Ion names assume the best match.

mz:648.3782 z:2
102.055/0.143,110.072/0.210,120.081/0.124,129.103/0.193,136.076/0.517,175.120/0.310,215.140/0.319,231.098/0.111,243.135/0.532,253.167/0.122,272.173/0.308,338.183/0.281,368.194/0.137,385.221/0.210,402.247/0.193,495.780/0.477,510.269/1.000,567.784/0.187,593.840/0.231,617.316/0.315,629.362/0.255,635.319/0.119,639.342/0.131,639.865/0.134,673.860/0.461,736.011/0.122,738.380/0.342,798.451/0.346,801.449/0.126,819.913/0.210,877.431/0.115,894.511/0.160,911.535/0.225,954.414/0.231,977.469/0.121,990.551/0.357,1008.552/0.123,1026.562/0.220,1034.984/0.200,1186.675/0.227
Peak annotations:
y1	175.12
y4	402.25
y8	798.45
y9	911.54
y10	1026.56
b3	385.22
b8	894.51
b10	1008.55
b2-NH3	253.17
b3-NH3	368.19
prec-NH3^2+	639.87
E immonium	102.06
ID: LRDLPGLEGGLR - 0.99
Mods: none
Molecular formula: C56H98N18O17
Matched intensity: 23%
Cleavages seen: 6 of 11
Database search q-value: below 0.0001
Measured neutral mass: 1294.742 Da

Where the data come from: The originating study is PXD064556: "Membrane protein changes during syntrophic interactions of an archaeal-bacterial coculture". Organisms in this study: Nitratidesulfovibrio vulgaris str. Hildenborough and Methanococcus maripaludis S2. Conditions of this sample: material: whole cells; medium: CCMA medium, anaerobic, 37 °C; time: stationary phase. The proteins had been digested by trypsin. MS2 spectra: HCD, acquired on Orbitrap Exploris 480.